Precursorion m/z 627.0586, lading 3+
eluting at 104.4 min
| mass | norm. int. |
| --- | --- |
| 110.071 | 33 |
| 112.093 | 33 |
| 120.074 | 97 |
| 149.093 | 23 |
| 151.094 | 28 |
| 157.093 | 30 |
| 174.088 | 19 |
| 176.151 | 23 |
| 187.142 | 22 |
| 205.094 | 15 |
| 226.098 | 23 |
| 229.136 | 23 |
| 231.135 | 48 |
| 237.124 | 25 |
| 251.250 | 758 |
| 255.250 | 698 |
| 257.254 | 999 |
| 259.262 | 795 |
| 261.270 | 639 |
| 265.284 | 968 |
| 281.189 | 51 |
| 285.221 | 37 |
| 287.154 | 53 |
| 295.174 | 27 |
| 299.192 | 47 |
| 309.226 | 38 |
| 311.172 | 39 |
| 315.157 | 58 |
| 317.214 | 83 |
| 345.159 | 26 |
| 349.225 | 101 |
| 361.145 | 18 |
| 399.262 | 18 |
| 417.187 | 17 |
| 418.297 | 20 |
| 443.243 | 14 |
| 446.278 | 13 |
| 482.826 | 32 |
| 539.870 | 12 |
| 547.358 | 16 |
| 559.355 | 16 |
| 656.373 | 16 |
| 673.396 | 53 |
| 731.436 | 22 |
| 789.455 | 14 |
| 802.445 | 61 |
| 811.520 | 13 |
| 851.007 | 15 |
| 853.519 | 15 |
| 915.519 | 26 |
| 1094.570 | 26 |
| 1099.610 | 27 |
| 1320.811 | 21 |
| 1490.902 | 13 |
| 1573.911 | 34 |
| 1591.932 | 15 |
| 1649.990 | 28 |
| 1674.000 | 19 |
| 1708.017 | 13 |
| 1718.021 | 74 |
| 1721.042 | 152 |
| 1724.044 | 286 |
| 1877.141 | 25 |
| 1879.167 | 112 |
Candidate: (+304.21)-INK(+304.21)IENIGTLR (0.90)
Mods: a TMTpro tag on the N-terminus and a TMTpro tag on K3 | Formula: C71[13C]14H149N19[15N]4O23 | Monoisotopic mass: 1878.1548 Da | Backbone bonds with an ion: 7 of 10 | Protein's organism: Cricetulus griseus | Order taken from the database: N2-K3, T9-R11
Peaks accounted for: 446.278 [y4], 559.355 [y5], 673.396 [y6], 802.445 [y7], 915.519 [y8], 731.436 [y10²⁺], 418.297 [b1], 482.826 [b3²⁺], 1320.811 [b6], 1490.902 [b8], 656.373 [y6-NH3], 1879.167 [p]

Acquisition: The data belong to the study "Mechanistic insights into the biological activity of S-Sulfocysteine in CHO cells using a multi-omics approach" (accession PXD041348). The material is from Cricetulus griseus. The digestion used trypsin. The experiment used timsTOF Pro as its mass spectrometer.